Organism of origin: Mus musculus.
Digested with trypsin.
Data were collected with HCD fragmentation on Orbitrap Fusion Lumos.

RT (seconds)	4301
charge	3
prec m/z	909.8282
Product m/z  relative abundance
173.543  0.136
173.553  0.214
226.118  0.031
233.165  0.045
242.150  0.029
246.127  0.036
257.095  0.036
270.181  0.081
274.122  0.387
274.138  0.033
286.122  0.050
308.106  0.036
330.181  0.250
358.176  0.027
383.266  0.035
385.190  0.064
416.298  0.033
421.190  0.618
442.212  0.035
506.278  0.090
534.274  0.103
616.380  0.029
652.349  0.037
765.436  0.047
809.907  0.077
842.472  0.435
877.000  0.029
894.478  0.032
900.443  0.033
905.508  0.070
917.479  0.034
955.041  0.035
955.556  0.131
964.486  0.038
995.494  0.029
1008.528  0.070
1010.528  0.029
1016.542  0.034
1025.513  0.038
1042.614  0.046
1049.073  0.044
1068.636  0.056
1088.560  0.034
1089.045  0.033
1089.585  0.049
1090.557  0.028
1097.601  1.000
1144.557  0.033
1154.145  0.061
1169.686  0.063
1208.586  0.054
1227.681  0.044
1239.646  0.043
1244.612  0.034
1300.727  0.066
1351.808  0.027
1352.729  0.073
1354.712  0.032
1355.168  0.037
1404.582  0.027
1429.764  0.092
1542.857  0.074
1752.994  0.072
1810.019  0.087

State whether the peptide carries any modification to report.
Yes. Modification entry: carbamidomethylation on C2.

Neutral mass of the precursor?
With 1.00728 as the proton mass, (m/z − 1.00728) × 3 = 2726.463 Da.

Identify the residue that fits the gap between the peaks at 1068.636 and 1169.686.
Gap 101.050: threonine (T), residue mass 101.048.

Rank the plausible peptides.
IC[+57.0215]FIPGMVGPILEMTLIPEAELRK (0.99)

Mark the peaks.
246.127 a2 | 274.122 b2 | 286.122 internal PGM | 308.106 internal C[+57.0215]F | 385.190 internal PGMV | 416.298 y3 | 421.190 b3 | 442.212 internal PGMVG | 506.278 a4 | 534.274 b4 | 616.380 y5 | 842.472 y7 | 877.000 y15++ | 900.443 b8-H2O | 905.508 y16++ | 955.041 y17++ | 955.556 y8 | 1049.073 y19++ | 1068.636 y9 | 1097.601 y20++ | 1154.145 y21++ | 1169.686 y10 | 1227.681 y22++ | 1300.727 y11 | 1429.764 y12 | 1542.857 y13 | 1752.994 y15 | 1810.019 y16

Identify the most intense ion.
The peak at m/z 1097.601 is y20++: the last 20 residues (PGMVGPILEMTLIPEAELRK), charge 2+.

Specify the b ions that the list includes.
b2, b3 and b4.